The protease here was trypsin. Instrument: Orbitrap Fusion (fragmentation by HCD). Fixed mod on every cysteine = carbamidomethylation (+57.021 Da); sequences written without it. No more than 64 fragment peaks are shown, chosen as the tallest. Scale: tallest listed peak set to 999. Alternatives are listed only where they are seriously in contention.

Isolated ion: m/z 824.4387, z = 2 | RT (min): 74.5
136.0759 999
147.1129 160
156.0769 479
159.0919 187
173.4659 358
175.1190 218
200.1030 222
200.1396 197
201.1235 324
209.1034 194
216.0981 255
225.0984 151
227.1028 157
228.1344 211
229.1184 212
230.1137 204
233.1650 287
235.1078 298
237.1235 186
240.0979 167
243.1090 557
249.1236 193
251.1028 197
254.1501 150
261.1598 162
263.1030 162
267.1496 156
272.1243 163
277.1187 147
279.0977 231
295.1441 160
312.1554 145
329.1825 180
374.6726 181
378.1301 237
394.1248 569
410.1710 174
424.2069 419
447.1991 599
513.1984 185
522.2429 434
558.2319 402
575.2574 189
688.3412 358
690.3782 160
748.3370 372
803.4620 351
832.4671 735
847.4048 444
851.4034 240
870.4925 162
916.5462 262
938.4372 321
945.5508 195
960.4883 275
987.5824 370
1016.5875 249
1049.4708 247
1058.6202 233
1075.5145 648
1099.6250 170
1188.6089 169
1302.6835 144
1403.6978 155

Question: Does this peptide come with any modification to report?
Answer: Modifications to report: none.

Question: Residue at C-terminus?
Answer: It is leucine or isoleucine (L/I).

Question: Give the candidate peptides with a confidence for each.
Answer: HAAQNPEVLDITNLI (99%)

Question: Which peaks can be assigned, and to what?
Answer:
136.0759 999 none
147.1129 160 none
156.0769 479 none
159.0919 187 none
173.4659 358 none
175.1190 218 none
200.1030 222 none
200.1396 197 none
201.1235 324 none
209.1034 194 b2
216.0981 255 none
225.0984 151 none
227.1028 157 none
228.1344 211 none
229.1184 212 none
230.1137 204 none
233.1650 287 none
235.1078 298 none
237.1235 186 none
240.0979 167 none
243.1090 557 none
249.1236 193 none
251.1028 197 none
254.1501 150 none
261.1598 162 none
263.1030 162 none
267.1496 156 none
272.1243 163 none
277.1187 147 none
279.0977 231 none
295.1441 160 none
312.1554 145 none
329.1825 180 none
374.6726 181 b7^2
378.1301 237 none
394.1248 569 none
410.1710 174 none
424.2069 419 b8^2
447.1991 599 none
513.1984 185 none
522.2429 434 b5
558.2319 402 none
575.2574 189 none
688.3412 358 none
690.3782 160 none
748.3370 372 b7
803.4620 351 none
832.4671 735 none
847.4048 444 b8
851.4034 240 none
870.4925 162 none
916.5462 262 none
938.4372 321 none
945.5508 195 none
960.4883 275 b9
987.5824 370 none
1016.5875 249 none
1049.4708 247 none
1058.6202 233 none
1075.5145 648 b10
1099.6250 170 none
1188.6089 169 b11
1302.6835 144 none
1403.6978 155 b13

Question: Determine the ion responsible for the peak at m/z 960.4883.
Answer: For m/z 960.4883, the assignment is b9: the first 9 residues (HAAQNPEVL), charge 1+.

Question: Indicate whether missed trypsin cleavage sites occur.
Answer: Missed sites: 0.

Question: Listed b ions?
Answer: b2, b5, b7, b8, b9, b10, b11 and b13.